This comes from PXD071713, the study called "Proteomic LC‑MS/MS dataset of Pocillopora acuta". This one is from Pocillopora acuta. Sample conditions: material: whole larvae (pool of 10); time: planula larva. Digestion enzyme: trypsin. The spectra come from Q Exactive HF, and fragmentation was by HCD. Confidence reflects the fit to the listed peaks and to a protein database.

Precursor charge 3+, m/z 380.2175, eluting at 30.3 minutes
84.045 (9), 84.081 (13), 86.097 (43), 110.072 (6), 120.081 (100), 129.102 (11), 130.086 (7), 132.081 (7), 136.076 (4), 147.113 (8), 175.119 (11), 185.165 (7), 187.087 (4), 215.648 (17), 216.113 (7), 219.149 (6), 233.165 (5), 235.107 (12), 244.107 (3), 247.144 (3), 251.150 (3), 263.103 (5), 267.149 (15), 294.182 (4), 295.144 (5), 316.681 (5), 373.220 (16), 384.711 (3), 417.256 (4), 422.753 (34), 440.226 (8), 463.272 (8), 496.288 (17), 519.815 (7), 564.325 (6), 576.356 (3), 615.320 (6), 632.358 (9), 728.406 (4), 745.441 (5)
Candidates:
1) FFVLSDVRR (99%)
PTMs: none; Elemental formula: C53H83N15O13; Theoretical neutral mass: 1137.6295 Da; Bond coverage: 6 of 8; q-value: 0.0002; Measured neutral mass: 1137.631 Da; Order taken from the database: S5-D6, V7-R8
Marked peaks: 86.097: immonium L/I; 120.081: immonium F; 175.119: y1; 215.648: y3²⁺; 219.149: internal FV-CO; 247.144: internal FV; 267.149: a2; 295.144: b2; 316.681: y5²⁺; 373.220: y6²⁺; 422.753: y7²⁺; 496.288: y8²⁺; 615.320: y5-NH3; 728.406: y6-NH3